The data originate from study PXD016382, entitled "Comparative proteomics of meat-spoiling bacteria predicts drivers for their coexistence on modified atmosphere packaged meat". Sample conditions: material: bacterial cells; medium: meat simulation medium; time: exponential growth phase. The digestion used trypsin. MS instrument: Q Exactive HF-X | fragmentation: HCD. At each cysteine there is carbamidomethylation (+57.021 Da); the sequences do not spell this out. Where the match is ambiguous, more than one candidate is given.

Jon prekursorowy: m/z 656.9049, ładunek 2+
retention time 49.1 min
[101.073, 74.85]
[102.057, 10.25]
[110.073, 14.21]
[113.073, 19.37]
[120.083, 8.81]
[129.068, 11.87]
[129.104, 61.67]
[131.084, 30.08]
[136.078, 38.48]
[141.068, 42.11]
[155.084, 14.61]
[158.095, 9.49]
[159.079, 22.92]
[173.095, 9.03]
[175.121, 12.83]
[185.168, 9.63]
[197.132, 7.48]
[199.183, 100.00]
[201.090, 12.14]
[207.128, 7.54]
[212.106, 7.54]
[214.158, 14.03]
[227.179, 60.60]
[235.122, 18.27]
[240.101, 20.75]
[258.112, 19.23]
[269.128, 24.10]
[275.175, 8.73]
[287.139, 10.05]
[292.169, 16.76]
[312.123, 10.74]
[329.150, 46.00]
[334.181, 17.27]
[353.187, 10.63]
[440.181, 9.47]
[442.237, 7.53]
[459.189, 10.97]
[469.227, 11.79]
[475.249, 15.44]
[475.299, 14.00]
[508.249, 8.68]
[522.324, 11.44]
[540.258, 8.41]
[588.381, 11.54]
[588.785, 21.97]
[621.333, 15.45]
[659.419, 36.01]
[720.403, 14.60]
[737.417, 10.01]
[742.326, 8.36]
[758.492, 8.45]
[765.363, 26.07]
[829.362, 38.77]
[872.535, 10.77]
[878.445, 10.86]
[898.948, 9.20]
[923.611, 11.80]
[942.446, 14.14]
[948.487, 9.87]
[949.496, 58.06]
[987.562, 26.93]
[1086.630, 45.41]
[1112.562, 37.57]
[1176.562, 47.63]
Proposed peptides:
  LIVDNVAITVQK	almost certain
Calculated monoisotopic mass: 1311.7762 Da
Backbone bonds with an ion: 8 of 11
Protein match: Multidrug ABC transporter ATP-binding protein (CKN69_07215, A0A7Z8D0L5)
Residues: 19-30
Species: Carnobacterium divergens
Neutral mass: 1311.795 Da
Residues the ladder does not order: T9-V10, Q11-K12
Labelled peaks:
101.07,imm. Q
129.10,y1-H2O
199.18,a2
227.18,b2
275.18,y2
329.15,int VDN
442.24,int IVDN
475.30,y4
588.38,y5
659.42,y6
758.49,y7
872.54,y8
987.56,y9
1086.63,y10